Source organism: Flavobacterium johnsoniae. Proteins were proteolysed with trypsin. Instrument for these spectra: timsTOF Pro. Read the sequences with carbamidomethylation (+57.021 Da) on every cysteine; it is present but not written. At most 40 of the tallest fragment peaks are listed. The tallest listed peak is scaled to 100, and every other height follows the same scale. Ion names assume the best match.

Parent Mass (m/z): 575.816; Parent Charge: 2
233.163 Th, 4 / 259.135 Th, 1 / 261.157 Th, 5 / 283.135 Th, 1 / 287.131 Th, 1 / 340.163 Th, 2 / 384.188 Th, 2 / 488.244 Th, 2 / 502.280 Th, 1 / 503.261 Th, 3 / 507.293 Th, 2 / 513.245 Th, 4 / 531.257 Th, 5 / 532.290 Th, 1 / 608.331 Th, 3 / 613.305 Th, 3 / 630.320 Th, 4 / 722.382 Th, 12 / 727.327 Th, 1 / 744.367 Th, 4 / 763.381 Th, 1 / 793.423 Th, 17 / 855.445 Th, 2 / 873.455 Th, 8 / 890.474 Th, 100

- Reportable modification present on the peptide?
  The answer is no.

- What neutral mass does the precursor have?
  1149.617 Da = 2 × (m/z − 1.00728).

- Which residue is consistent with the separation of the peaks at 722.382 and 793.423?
  Delta = 71.041; match: alanine (A) (residue mass 71.037).

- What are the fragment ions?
  a2 = 233.163, b2 = 261.157, int(PANT) = 384.188, y9²⁺ = 502.280, y4 = 507.293, int(PANTF) = 531.257, y5 = 608.331, int(PANTFV) = 630.320, y6 = 722.382, y7 = 793.423, b8-NH3 = 873.455, b8 = 890.474

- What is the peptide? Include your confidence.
  FLPANTFVNK
ID confidence: firm

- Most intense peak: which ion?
  m/z 890.474 represents b8, namely the first 8 residues (FLPANTFV), charge 1+.

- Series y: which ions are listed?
  y4, y5, y6, y7 and y9.

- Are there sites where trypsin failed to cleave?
  None were missed.